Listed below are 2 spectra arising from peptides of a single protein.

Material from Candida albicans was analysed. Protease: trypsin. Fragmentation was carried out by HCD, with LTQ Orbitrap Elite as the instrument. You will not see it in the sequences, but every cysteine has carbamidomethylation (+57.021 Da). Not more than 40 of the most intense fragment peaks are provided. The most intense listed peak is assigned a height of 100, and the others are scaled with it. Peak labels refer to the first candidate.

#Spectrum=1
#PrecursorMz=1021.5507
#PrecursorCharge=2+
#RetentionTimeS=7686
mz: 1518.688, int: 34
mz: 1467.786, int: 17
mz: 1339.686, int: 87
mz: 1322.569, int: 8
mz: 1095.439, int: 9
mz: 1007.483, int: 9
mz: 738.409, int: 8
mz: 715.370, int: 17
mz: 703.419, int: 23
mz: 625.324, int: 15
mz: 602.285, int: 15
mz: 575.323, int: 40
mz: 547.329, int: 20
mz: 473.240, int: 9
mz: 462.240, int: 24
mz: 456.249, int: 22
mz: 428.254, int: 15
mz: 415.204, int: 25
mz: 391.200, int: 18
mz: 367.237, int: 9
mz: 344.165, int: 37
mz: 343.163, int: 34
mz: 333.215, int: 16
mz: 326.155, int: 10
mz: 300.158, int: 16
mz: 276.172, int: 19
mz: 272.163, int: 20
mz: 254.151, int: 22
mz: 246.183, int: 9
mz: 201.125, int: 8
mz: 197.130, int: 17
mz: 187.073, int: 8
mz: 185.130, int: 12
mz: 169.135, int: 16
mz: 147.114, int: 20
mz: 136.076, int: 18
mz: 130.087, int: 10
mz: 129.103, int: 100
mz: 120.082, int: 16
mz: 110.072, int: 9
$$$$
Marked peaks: 147.114 -> y(1)+ | 246.183 -> y(2)+ | 333.215 -> y(3)+ | 625.324 -> y(5)+ | 738.409 -> y(6)+ | 1339.686 -> y(11)+ | 1467.786 -> y(12)+ | 276.172 -> b(2)+ | 391.200 -> b(3)+ | 462.240 -> b(4)+ | 575.323 -> b(5)+ | 703.419 -> b(6)+ | 129.103 -> y(1)-H2O+ | 130.087 -> y(1)-NH3+ | 547.329 -> a(5)+ | 169.135 -> PV-CO internal | 185.130 -> AL internal | 187.073 -> DA internal | 197.130 -> PV internal | 300.158 -> DAL internal | 428.254 -> KDAL internal | 473.240 -> PVFE internal | 602.285 -> PVFEE internal | 715.370 -> PVFEEL internal | 120.082 -> imm. F | 136.076 -> imm. Y
Peptide call: FKDALKPVFEELYESVK
ID confidence: firm, 99%
Lower-ranked matches: -

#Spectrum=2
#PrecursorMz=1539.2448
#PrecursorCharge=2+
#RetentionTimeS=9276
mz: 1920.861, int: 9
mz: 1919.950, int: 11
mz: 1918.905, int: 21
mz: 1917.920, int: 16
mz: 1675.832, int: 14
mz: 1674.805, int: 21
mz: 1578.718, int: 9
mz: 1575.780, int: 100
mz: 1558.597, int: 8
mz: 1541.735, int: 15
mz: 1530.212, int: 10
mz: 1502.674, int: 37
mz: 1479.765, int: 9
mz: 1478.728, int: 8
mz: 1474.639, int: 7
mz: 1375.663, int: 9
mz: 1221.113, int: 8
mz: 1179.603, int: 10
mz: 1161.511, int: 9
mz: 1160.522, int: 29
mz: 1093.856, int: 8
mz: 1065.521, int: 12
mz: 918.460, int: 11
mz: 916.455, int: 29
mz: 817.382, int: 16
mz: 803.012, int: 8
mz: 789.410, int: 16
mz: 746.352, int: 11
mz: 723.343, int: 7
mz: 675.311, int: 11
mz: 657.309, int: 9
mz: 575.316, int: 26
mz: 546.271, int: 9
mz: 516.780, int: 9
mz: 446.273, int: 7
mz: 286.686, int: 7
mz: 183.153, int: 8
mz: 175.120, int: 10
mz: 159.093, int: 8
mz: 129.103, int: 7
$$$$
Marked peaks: 175.120 -> y(1)+ | 446.273 -> y(4)+ | 575.316 -> y(5)+ | 789.410 -> y(7)+ | 918.460 -> y(8)+ | 1065.521 -> y(9)+ | 1478.728 -> y(13)+ | 1575.780 -> y(14)+ | 1674.805 -> y(15)+ | 1917.920 -> y(17)+ | 546.271 -> b(5)+ | 675.311 -> b(6)+ | 746.352 -> b(7)+ | 817.382 -> b(8)+ | 916.455 -> b(9)+ | 1160.522 -> b(11)+ | 1502.674 -> b(14)+ | 657.309 -> b(6)-H2O+ | 1530.212 -> p-H2O++ | 159.093 -> imm. W
Peptide call: KGSSWEAAVEDGWVPGENLFEVDEAISR
ID confidence: good, 90%
Lower-ranked matches: -

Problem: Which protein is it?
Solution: Ketol-acid reductoisomerase, mitochondrial (ILV5, A0A1D8PPG7).

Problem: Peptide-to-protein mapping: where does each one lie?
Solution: KGSSWEAAVEDGWVPGENLFEVDEAISR (115-142), FKDALKPVFEELYESVK (336-352).

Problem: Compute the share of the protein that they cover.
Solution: 45 of 400 residues (11%).